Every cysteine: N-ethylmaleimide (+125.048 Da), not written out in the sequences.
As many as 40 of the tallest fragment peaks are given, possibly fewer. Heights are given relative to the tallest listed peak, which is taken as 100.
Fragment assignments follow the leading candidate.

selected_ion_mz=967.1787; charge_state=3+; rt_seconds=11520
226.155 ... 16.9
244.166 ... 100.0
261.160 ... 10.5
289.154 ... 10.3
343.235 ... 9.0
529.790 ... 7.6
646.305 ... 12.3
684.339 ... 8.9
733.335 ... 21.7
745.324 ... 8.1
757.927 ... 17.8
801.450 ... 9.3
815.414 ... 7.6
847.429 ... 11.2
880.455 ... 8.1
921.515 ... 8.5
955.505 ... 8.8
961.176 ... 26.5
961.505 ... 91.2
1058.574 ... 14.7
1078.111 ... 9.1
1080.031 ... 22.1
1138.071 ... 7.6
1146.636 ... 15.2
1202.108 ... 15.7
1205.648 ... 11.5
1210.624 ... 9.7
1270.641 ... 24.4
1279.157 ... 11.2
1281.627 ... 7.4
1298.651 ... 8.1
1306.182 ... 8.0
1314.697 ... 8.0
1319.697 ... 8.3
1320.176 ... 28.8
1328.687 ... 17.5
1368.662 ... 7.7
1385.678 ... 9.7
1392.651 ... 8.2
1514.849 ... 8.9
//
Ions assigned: 244.166 = y2 +PK, 343.235 = y3 +V, 921.515 = y8, 1058.574 = y9 +H, 529.790 = y9^2, 1205.648 = y10 +F, 1514.849 = y13 +PVL, 757.927 = y13^2, 801.450 = y14^2 +S, 1078.111 = y19^2, 1146.636 = y20^2 +H, 745.324 = b7, 1298.651 = b12, 1385.678 = b13 +S, 1210.624 = b22^2, 1279.157 = b23^2 +H, 1328.687 = b24^2 +V, 226.155 = y2-H2O, 1281.627 = b12-NH3, 1368.662 = b13-NH3, 684.339 = b13-H2O^2, 1138.071 = b21-NH3^2, 1202.108 = b22-NH3^2, 1270.641 = b23-NH3^2, 1320.176 = b24-NH3^2, 961.176 = p-H2O^3, 961.505 = p-NH3^3, 261.160 = internal LF
Leading candidate: QSSAAYHVNNLLSPVLFHEALQHVPK - 90%
Chemical formula: C132H203N37O37 | Precursor error: +0.1 ppm | Matched intensity: 79% | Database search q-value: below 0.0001 | Neutral mass: 2898.514 Da | Residues whose order the peaks leave open: Q1-Y6, V8-L12, P14-L16, E19-Q22, P25-K26

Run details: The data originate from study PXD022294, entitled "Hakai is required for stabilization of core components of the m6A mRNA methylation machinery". Organism(s): Drosophila melanogaster. Sample conditions: strain: S2R+; material: cells; genotype: control knockdown (lacZ dsRNA). Digest: trypsin. Peptides were fragmented with HCD and the spectra were recorded on Q Exactive Plus.